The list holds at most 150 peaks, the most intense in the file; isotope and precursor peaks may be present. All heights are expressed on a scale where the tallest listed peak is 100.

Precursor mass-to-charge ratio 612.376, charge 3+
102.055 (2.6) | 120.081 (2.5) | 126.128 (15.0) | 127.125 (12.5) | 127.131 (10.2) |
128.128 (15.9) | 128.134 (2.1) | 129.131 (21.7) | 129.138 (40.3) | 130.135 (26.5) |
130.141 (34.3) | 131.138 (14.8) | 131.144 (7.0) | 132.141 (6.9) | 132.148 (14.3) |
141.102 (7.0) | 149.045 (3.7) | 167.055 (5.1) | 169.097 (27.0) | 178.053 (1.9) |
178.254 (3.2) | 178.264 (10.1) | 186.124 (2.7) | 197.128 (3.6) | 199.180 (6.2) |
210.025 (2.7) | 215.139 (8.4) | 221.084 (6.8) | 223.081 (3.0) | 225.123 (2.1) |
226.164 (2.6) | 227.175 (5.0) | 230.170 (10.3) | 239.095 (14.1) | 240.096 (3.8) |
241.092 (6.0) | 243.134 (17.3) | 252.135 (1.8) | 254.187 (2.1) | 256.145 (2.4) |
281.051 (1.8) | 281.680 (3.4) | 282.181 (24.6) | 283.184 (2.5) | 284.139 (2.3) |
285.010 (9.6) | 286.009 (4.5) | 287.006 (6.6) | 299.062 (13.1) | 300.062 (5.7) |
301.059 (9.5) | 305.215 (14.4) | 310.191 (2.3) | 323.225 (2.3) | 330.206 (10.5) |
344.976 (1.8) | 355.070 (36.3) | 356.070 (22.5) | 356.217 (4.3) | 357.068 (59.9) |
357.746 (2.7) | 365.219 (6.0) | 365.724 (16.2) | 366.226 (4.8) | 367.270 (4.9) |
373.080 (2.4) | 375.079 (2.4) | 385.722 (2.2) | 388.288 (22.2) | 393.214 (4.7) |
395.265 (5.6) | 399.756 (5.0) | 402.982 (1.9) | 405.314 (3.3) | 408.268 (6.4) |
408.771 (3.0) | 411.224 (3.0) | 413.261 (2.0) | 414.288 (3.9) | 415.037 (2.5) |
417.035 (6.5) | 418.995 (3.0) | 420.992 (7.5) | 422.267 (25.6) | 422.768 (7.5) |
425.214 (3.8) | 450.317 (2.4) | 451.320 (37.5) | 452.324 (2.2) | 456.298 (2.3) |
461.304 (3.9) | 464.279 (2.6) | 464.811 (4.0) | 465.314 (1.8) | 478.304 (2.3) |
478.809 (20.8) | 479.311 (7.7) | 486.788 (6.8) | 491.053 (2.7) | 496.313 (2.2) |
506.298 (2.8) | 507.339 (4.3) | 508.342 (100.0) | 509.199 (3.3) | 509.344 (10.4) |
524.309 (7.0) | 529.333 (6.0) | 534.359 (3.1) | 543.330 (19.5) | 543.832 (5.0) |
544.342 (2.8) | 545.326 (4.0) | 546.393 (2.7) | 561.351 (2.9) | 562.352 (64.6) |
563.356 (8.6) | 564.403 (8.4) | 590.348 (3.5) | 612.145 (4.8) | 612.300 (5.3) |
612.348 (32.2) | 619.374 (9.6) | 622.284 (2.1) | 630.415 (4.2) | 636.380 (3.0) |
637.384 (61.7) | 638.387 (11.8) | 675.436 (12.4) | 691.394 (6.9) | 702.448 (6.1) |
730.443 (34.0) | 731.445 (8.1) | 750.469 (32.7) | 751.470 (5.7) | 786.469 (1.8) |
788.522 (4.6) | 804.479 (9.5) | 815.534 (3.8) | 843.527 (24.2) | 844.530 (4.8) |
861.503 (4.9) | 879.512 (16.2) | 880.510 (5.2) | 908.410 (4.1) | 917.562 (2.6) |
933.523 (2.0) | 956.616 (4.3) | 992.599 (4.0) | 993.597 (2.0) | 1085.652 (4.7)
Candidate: K(+304.21)EPALLELEGK(+304.21) (leaning); alternatively (+304.21)-KEPALLELEGK(+304.21) (doubtful)
The peaks do not settle the modification site.
Protein match: Adenylyl cyclase-associated protein 1 (Cap1, P40124); Organism: Mus musculus; Measured neutral mass: 1834.106 Da
Fragment assignments (top candidate): 102.06: imm(E), 126.13: reporter ion, 127.13: reporter ion, 127.13: reporter ion, 128.13: reporter ion, 128.13: reporter ion, 129.13: reporter ion, 129.14: reporter ion, 130.14: reporter ion, 130.14: reporter ion, 131.14: reporter ion, 131.14: reporter ion, 132.14: reporter ion, 132.15: reporter ion, 141.10: PA-CO internal, 169.10: PA internal, 199.18: LL-CO internal, 215.14: LE-CO internal, 225.12: LE-H2O internal, 226.16: y1++, 227.18: LL internal, 243.13: LE internal, 281.68: b2++, 282.18: PAL internal, 283.18: PAL internal 13C, 305.22: cleaved tag, 310.19: y3-H2O++, 330.21: b3++, 356.22: LLE internal, 365.72: b4++, 366.23: b4++ 13C, 395.27: PALL internal, 405.31: a1+, 411.22: EPAL internal, 413.26: b5-H2O++, 422.27: b5++, 422.77: b5++ 13C, 451.32: y1+, 452.32: y1+ 13C, 478.81: b6++, 479.31: b6++ 13C, 508.34: y2+, 509.34: y2+ 13C, 524.31: PALLE internal, 534.36: a2+, 543.33: b7++, 543.83: b7++ 13C, 544.34: b2-H2O+, 545.33: b2-NH3+, 562.35: b2+, 563.36: b2+ 13C, 619.37: y3-H2O+, 637.38: y3+, 638.39: y3+ 13C, 702.45: a4+, 730.44: b4+, 731.45: b4+ 13C, 750.47: y4+, 751.47: y4+ 13C, 815.53: a5+, 843.53: b5+, 844.53: b5+ 13C, 861.50: y5-H2O+, 879.51: y5+, 880.51: y5+ 13C, 956.62: b6+, 992.60: y6+, 993.60: y6+ 13C, 1085.65: b7+

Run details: The sample is from Mus musculus. The enzyme used for digestion was trypsin. Instrument: Orbitrap Fusion Lumos, HCD.